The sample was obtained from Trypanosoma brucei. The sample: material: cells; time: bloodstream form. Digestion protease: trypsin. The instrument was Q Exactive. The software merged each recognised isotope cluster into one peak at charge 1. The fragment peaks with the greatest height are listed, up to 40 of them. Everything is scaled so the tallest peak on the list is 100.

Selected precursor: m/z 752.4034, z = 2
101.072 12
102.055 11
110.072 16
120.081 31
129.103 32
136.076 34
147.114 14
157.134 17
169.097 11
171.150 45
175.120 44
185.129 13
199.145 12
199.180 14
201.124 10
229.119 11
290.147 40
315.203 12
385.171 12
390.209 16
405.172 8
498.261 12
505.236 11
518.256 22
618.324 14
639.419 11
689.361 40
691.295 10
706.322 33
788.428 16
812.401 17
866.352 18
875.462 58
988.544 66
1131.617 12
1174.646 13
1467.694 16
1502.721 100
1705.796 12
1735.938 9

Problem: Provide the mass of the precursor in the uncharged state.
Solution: M = (m/z − 1.00728) × 2 = 1502.792 Da.

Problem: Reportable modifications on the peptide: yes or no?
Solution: No reportable modification.

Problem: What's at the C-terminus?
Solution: The residue is arginine (R).

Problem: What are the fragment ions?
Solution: y1+ +R (175.120) | y3+ +SQ (390.209) | y4+ +D (505.236) | y5+ +I (618.324) | y6+ +A (689.361) | y7+ +V (788.428) | y8+ +S (875.462) | y9+ +L (988.544) | y11+ +SV (1174.646) | b2+ +ID (229.119) | b5-H2O+ (498.261) | a2+ (201.124) | imm. Q (101.072)

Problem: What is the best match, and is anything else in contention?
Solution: IDTSVLSVAIDSQR - high

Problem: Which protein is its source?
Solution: Small-subunit processome Utp12 domain-containing protein (Tb07.5F10.310, Q57UQ2), residues 173 to 186.

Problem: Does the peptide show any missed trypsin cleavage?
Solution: Missed cleavages: none.

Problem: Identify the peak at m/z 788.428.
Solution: m/z 788.428, ion y7+, the last 7 residues (VAIDSQR), charge 1+.